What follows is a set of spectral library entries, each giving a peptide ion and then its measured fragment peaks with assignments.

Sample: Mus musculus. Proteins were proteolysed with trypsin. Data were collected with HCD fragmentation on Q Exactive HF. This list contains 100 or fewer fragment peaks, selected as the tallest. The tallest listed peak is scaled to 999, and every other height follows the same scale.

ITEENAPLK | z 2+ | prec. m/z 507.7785
142.123 322
143.118 130
144.048 109
147.077 201
147.113 497 y1
155.082 144
159.077 179
160.043 82
169.061 87
170.045 116
171.113 100
173.129 141
175.119 114
178.054 451
186.088 202
187.072 137
187.144 545 a2
197.129 95 b2-H2O
204.098 138
210.026 205
215.139 342 b2
218.060 97
226.119 187
230.115 83
232.112 96
237.098 79
243.081 97
245.115 81
246.127 129
251.150 82
258.145 98
260.108 200
261.157 115
262.140 149
265.105 162
272.107 86
276.065 93
282.182 95 internal-APL
296.045 204
299.003 93
305.061 656
307.115 103
328.017 92
332.194 83
334.084 99
337.186 86
343.108 650
346.119 120
355.124 108
357.249 687 y3
364.129 136
391.585 98
393.187 92
402.983 152
418.996 94
419.997 115
420.994 300
422.172 325
428.287 197 y4
435.223 166
446.237 194
468.293 113
470.239 107
480.282 95
483.238 105
484.758 329
488.188 95
492.681 109
519.188 269
527.255 95
528.257 127
536.215 491
542.332 200 y5
553.309 203
559.320 281
583.324 97
607.250 685
610.114 88
624.385 213
645.337 113
652.378 330
671.372 345 y6
678.287 154
687.363 78
697.408 249
708.411 107
709.408 115
715.433 263
715.497 98
716.370 209
730.352 94
782.399 160 y7-H2O
784.413 145
786.437 145
800.417 975 y7
812.408 145
841.435 131
857.440 202
869.434 324
901.464 999 y8
P(correct): 0.99

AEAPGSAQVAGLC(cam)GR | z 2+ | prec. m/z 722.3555
143.082 31
147.077 35
147.113 337
155.082 96 internal-PG
157.097 41
168.065 38
169.375 37
173.092 145 a2
173.129 38
175.119 56 y1
178.053 37
185.093 36
196.477 30
198.124 40
199.108 47
201.088 318 b2
215.139 41
218.150 111
219.134 126
224.103 59 internal-PGS-H2O
226.119 87 internal-APG
232.140 52 y2
240.134 50
242.113 62 internal-PGS
247.111 816
249.124 99
257.159 37
258.145 139
272.069 42
272.125 76 b3
274.940 37
275.172 45
277.119 105
289.098 42
290.080 53
295.140 70
305.054 268
313.151 81 internal-APGS
321.177 43
330.177 38
331.233 33
344.713 33
348.161 42
369.668 41
392.170 80 y3
401.725 150
441.209 133 internal-PGSAQ
449.128 41
472.211 48
495.071 57
509.384 36
512.246 39
540.280 88 internal-PGSAQV
562.279 261 y5
574.771 50
577.791 51 y12-H2O++
578.169 70
586.797 999 y12++
611.315 45
622.317 216 y13++
633.315 442 y6
639.291 43
656.338 39
664.072 43
713.344 65 parent-H2O++
715.259 65
716.037 147
718.053 47
729.980 48
730.315 65
732.384 349 y7
740.299 46
748.280 43
818.311 57
838.401 41
838.902 57
846.668 65
855.412 66
860.440 337 y8
907.434 56
931.478 146 y9
1018.509 94 y10
1057.521 41 y11-H2O
1075.534 228 y11
1148.538 63
1172.585 408 y12
1243.623 58 y13
1277.574 59
P(correct): 0.99

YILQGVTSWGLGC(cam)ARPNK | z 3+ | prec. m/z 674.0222
143.118 32 internal-GL-CO
147.113 82 y1
157.134 24
159.065 22
159.092 115 imm. W
171.113 22 internal-GL
173.129 60 internal-VT-CO
175.119 22
186.088 28 internal-QG
187.144 23
197.129 39
199.181 34 internal-IL-CO
201.124 40 internal-VT
208.630 477
215.103 24
225.124 39
226.155 34
227.176 23 internal-IL
240.135 34 internal-GVT-H2O
242.151 145 internal-LQ
242.186 60
244.166 215
245.078 27
249.160 999 a2
258.146 40 internal-GVT
272.092 76
277.155 467 b2
285.156 56 internal-QGV
299.172 96 internal-LQG
305.057 73
327.167 32
343.235 41
346.125 21
351.165 55
358.209 99 y3
369.177 32
370.245 51
390.240 51 b3
401.135 28
405.213 23
444.230 21
458.229 26
467.235 40
486.758 35 y9++
494.268 26
514.311 29 y4
538.609 39
579.797 81 y10++
585.347 55 y5
623.312 79 y11++
623.814 82 y11++ M+1
627.195 37
639.321 30
642.313 27
648.293 23
672.409 23
691.336 46
719.331 176
723.373 47 y13++
742.866 32
743.367 58 y14-NH3++
745.376 72 y6
751.882 417 y14++
772.469 32
785.377 31 y7-NH3
802.400 331 y7
804.417 71
806.903 74 y15-H2O++
807.400 234 y15-NH3++
815.909 117 y15++
832.414 109
844.407 25
854.934 55
861.916 22
863.943 23 y16-NH3++
864.449 30 y16-NH3++ M+1
872.456 336 y16++
885.553 23
889.432 25
905.466 23
915.468 122
918.956 25
928.996 27 y17++
933.460 55
934.463 62
942.471 26
955.476 41 y9-NH3
972.506 455 y9
987.427 95
989.450 24
1030.486 22
1054.438 25
1078.592 34
1086.502 26
1145.549 29
1158.586 158 y10
1245.618 147 y11
1346.666 139 y12
1387.696 36
1502.749 56 y14
P(correct): 0.98

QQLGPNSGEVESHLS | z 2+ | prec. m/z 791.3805
146.093 407
153.425 138
168.996 140
171.113 281 internal-LG
175.119 281
178.054 530
204.087 206
210.026 220
210.885 157
212.103 468 internal-PN
225.098 212 internal-SH
228.135 230
234.498 176
239.114 521 b2-H2O
240.098 849 b2-NH3
244.093 425
255.061 171
257.125 827 b2
280.140 479
304.163 223
305.046 364
305.067 840
349.511 187
352.199 382 b3-H2O
353.182 479 b3-NH3
356.194 433 y3
358.138 214
370.209 378 b3
393.697 389
394.198 393
409.219 454 b4-H2O
410.204 386 b4-NH3
443.224 372 y4
467.225 202 internal-ESHL
476.270 179
572.268 332 y5
578.269 501 y11++
598.266 193 y12-NH3++
607.278 210
618.326 174
659.814 309
664.302 188
664.804 250
671.335 210 y6
673.308 225 b13-H2O++
673.812 256 b13-H2O++ M+1
715.015 500
727.396 476
745.384 999
751.854 488
752.353 666
773.366 270
782.371 865
857.400 526 y8
893.420 185 b9-H2O
908.449 532
909.450 813
924.523 244
944.432 529 y9
1038.494 205
1058.476 237 y10
1107.499 254
1155.529 598 y11
1190.546 175
1202.596 327
1208.549 364 b12-H2O
1212.552 884 y12
1275.569 223
1325.629 626 y13
1389.611 337
P(correct): 0.99